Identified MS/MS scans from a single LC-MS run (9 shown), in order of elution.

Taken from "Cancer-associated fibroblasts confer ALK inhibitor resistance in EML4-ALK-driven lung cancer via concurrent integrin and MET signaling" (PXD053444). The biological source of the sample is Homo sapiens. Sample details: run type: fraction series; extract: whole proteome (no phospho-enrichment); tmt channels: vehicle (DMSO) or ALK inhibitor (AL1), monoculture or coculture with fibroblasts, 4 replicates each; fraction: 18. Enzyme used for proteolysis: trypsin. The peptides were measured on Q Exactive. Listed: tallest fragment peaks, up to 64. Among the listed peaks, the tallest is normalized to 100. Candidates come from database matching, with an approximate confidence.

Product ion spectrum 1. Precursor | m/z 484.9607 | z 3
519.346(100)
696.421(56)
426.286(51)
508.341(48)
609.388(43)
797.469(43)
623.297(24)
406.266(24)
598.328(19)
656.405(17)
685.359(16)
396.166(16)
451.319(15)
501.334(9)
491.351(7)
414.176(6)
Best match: (tmtpro)-TIHTSTGK(tmtpro)
Confidence: 99%
Alternatives: nothing close
Molecular formula: C51[13C]14H111N13[15N]4O19; Source protein: Delta(14)-sterol reductase LBR (LBR, Q14739); Position in protein: 525-532
Peak annotations:
- b(2), 519.35
- y(4), 696.42
- y(2), 508.34
- y(3), 609.39
- y(5), 797.47
- b(1), 406.27
- b(3), 656.41
- y(1), 451.32
- b(2)-H2O, 501.33
- a(2), 491.35

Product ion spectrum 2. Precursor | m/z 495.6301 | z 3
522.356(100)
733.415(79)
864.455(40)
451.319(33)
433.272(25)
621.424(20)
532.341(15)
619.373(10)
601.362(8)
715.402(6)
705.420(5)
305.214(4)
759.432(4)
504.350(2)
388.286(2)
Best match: (tmtpro)-QVSNMVAK(tmtpro)
Confidence: 99%
Alternatives: nothing close
Molecular formula: C52[13C]14H115N13[15N]4O18S; Source protein: DNA-dependent protein kinase catalytic subunit (PRKDC, P78527); Position in protein: 322-329
Peak annotations:
- y(2), 522.36
- b(4), 733.42
- b(5), 864.46
- y(1), 451.32
- b(1), 433.27
- y(3), 621.42
- b(2), 532.34
- b(3), 619.37
- b(3)-H2O, 601.36
- b(4)-H2O, 715.40
- a(4), 705.42
- tag ion, 305.21
- a(2), 504.35

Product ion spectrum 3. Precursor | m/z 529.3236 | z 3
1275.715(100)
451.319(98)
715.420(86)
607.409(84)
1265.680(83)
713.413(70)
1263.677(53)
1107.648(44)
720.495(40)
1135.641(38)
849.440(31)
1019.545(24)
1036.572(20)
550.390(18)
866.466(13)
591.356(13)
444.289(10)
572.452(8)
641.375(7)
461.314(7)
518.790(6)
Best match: (tmtpro)-RFEELGVK(tmtpro)
Confidence: 99%
Alternatives: nothing close
Molecular formula: C60[13C]14H122N14[15N]4O19; Source protein: Lactoylglutathione lyase (GLO1, Q04760); Position in protein: 141-148
Peak annotations:
- y(1), 451.32
- y(3), 607.41
- a(7), 1107.65
- y(4), 720.50
- b(7), 1135.64
- b(4)-NH3, 849.44
- b(6)-NH3, 1019.55
- b(6), 1036.57
- y(2), 550.39
- b(4), 866.47
- b(2)-NH3, 591.36
- b(1), 461.31
- b(6)²⁺, 518.79

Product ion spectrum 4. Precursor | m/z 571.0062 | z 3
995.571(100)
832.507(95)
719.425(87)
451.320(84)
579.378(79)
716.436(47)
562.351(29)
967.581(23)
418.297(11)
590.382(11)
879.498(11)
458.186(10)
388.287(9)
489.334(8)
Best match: (tmtpro)-LATELYHQK(tmtpro)
Confidence: 99%
Alternatives: nothing close
Molecular formula: C66[13C]14H129N15[15N]4O21; Source protein: Glutamine--fructose-6-phosphate aminotransferase [isomerizing] 1 (GFPT1, Q06210); Position in protein: 548-556
Peak annotations:
- b(6), 995.57
- b(5), 832.51
- b(4), 719.43
- y(1), 451.32
- y(2), 579.38
- y(3), 716.44
- y(2)-NH3, 562.35
- a(6), 967.58
- b(1), 418.30
- b(3), 590.38
- y(4), 879.50
- b(2), 489.33

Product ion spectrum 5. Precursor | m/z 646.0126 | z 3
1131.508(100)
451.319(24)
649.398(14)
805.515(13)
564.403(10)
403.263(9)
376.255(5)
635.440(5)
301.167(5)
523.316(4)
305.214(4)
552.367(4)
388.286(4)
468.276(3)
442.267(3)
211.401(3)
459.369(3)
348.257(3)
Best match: (tmtpro)-AFC(cam)GFEDPRTK(tmtpro)
Confidence: 99%
Alternatives: nothing close
Molecular formula: C74[13C]14H136N18[15N]4O24S; Source protein: Plectin (PLEC, Q15149); Position in protein: 4492-4502
Peak annotations:
- b(7), 1131.51
- y(1), 451.32
- y(4), 805.52
- y(4)²⁺, 403.26
- b(1), 376.26
- b(2), 523.32
- tag ion, 305.21
- y(2), 552.37
- a(1), 348.26

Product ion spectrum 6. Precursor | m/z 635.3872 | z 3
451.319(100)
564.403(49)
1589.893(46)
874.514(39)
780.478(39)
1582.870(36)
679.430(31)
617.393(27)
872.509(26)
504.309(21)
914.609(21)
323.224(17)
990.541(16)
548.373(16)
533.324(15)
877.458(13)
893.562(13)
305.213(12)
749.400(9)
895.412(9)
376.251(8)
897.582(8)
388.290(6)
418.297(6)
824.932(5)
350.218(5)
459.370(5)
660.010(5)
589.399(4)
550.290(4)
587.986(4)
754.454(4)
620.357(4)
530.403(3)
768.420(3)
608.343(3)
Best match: (tmtpro)-LDSEQLPLRPK(tmtpro)
Confidence: 99%
Alternatives: nothing close
Molecular formula: C73[13C]14H148N18[15N]4O24; Source protein: CD2-associated protein (CD2AP, Q9Y5K6); Position in protein: 447-457
Peak annotations:
- y(1), 451.32
- y(5), 914.61
- b(6), 990.54
- y(2), 548.37
- b(2), 533.32
- b(5), 877.46
- tag ion, 305.21
- b(4), 749.40
- y(5)-NH3, 897.58
- b(1), 418.30
- b(3), 620.36

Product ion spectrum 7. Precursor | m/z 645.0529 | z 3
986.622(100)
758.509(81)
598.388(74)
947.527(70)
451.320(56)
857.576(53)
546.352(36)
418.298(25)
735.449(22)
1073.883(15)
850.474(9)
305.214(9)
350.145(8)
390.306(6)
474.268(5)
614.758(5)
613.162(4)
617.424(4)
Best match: (tmtpro)-IQVLVEPDHFK(tmtpro)
Confidence: 99%
Alternatives: nothing close
Molecular formula: C78[13C]14H147N17[15N]4O23; Source protein: Galectin-3 (LGALS3, P17931); Position in protein: 200-210
Peak annotations:
- b(6), 986.62
- b(4), 758.51
- y(2), 598.39
- y(5), 947.53
- y(1), 451.32
- b(5), 857.58
- b(2), 546.35
- b(1), 418.30
- y(3), 735.45
- y(4), 850.47
- tag ion, 305.21
- int. PDH, 350.15
- a(1), 390.31
- y(5)²⁺, 474.27

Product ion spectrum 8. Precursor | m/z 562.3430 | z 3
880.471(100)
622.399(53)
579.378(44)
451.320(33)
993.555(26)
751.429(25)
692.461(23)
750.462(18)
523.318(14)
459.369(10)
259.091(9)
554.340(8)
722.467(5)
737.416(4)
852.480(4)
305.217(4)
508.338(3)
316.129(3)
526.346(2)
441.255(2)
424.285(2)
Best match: (tmtpro)-FAVEEIIQK(tmtpro)
Confidence: 99%
Alternatives: nothing close
Molecular formula: C66[13C]14H131N13[15N]4O21; Source protein: Latexin (LXN, Q9BS40); Position in protein: 56-64
Peak annotations:
- b(5), 880.47
- y(2), 579.38
- y(1), 451.32
- b(6), 993.56
- b(4), 751.43
- y(3), 692.46
- b(2), 523.32
- int. EE, 259.09
- a(5), 852.48
- tag ion, 305.22
- a(1), 424.29

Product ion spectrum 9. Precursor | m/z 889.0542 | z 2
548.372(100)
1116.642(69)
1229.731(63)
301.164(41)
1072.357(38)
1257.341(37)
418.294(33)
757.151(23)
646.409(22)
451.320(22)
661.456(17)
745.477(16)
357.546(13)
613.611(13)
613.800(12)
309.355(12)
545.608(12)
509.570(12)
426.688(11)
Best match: (tmtpro)-ILDVLEEIPK(tmtpro)
Confidence: 99%
Alternatives: nothing close
Molecular formula: C70[13C]14H143N13[15N]4O23; Source protein: NADH dehydrogenase [ubiquinone] 1 alpha subcomplex subunit 5 (NDUFA5, Q16718); Position in protein: 31-40
Peak annotations:
- y(2), 548.37
- b(7), 1116.64
- b(8), 1229.73
- b(1), 418.29
- b(3), 646.41
- y(1), 451.32
- y(3), 661.46
- b(4), 745.48